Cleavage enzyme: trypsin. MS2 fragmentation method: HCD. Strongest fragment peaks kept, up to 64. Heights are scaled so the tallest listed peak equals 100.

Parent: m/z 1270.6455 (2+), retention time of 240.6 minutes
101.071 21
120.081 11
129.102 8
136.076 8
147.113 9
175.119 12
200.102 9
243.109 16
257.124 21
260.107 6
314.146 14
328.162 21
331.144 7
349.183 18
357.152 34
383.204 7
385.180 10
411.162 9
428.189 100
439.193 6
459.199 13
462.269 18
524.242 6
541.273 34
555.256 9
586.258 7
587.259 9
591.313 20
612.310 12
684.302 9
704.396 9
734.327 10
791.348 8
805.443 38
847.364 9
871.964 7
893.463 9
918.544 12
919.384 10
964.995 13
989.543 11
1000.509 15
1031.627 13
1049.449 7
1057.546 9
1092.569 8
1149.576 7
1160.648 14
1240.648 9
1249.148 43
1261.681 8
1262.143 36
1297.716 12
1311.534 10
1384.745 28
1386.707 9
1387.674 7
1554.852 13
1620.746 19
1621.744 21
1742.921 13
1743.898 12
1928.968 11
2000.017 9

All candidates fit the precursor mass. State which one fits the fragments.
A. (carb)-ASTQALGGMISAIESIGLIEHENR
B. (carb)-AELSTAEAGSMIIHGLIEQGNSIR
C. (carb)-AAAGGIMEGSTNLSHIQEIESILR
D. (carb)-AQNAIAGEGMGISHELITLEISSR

It's D: (carb)-AQNAIAGEGMGISHELITLEISSR. Number of matched b and y ions: 4 for A, 2 for B, 3 for C and 22 for D.

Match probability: 0.99
Fragment annotation: 175.119 (y1); 349.183 (y3); 462.269 (y4); 591.313 (y5); 704.396 (y6); 805.443 (y7); 1160.648 (y10); 1297.716 (y11); 1384.745 (y12); 1554.852 (y14); 1742.921 (y16); 871.964 (y16(2+)); 1928.968 (y18); 964.995 (y18(2+)); 2000.017 (y19); 1000.509 (y19(2+)); 1092.569 (y21(2+)); 243.109 (b2); 357.152 (b3); 428.189 (b4); 541.273 (b5); 612.310 (b6); 411.162 (b4-NH3); 524.242 (b5-NH3); 1262.143 (prec-NH3(2+)); 314.146 (int QNA); 101.071 (Imm-Q)